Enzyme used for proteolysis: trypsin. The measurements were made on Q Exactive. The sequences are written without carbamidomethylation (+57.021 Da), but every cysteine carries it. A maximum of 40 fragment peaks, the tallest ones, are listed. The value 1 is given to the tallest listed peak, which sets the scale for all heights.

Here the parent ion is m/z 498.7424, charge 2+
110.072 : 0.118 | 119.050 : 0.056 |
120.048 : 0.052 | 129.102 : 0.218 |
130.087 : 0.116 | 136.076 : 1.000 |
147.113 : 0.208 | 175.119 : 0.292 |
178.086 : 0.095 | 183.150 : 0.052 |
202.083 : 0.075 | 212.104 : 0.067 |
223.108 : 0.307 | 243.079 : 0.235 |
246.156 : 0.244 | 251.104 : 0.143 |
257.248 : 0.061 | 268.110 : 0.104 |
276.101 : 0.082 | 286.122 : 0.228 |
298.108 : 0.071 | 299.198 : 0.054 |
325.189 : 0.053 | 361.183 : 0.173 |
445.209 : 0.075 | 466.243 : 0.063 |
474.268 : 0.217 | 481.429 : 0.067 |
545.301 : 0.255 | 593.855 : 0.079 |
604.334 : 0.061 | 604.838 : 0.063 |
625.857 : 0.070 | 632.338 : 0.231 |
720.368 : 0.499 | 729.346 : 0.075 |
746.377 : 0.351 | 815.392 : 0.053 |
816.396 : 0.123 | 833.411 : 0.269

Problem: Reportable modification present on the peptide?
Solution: Negative.

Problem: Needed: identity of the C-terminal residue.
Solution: R = arginine.

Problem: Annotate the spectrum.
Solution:
136.076 → Y immonium
746.377 → y7
223.108 → a2
175.119 → y1
833.411 → y8
545.301 → y5
632.338 → y6
474.268 → y4
361.183 → y3
251.104 → b2
816.396 → y8-NH3
729.346 → y7-NH3
202.083 → internal-SN
815.392 → y8-H2O

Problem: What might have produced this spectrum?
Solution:
  YSNSALADR, confident, 99%

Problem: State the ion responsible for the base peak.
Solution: Ion: Y immonium. m/z: 136.076. Corresponds to the immonium ion of tyrosine.

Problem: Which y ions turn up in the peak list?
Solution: y1, y3, y4, y5, y6, y7 and y8.